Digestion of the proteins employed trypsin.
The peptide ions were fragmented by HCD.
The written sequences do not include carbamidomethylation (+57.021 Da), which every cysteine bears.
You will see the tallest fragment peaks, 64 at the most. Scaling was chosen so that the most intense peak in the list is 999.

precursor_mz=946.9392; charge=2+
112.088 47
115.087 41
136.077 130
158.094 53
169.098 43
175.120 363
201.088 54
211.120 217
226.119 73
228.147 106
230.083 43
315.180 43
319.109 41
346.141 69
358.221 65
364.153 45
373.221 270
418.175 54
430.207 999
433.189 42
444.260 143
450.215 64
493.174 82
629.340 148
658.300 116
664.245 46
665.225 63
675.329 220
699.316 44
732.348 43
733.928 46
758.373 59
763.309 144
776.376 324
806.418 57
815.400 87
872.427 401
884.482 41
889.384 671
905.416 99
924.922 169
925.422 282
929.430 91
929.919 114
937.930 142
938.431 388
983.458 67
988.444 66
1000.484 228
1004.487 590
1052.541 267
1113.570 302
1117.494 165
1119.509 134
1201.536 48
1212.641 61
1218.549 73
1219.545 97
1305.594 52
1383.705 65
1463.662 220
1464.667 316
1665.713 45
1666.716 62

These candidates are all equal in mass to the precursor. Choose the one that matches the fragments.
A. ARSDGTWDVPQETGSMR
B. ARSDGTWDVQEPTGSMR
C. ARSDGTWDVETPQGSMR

C

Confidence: confident
Fragment ions: 112.088 [R-NH3 immonium], 158.094 [y1-NH3], 175.120 [y1], 211.120 [b2-NH3], 226.119 [int PQ], 228.147 [b2], 315.180 [b3], 430.207 [b4], 433.189 [y4-NH3], 450.215 [y4], 658.300 [b12^2+], 675.329 [y6], 758.373 [y7-H2O], 776.376 [y7], 889.384 [b8], 905.416 [y8], 937.930 [p-H2O^2+], 938.431 [p-NH3^2+], 988.444 [b9], 1004.487 [y9], 1117.494 [b10], 1119.509 [y10], 1218.549 [b11], 1219.545 [b11 iso1], 1305.594 [y11], 1463.662 [y13], 1464.667 [y13 iso1], 1665.713 [y15], 1666.716 [y15 iso1]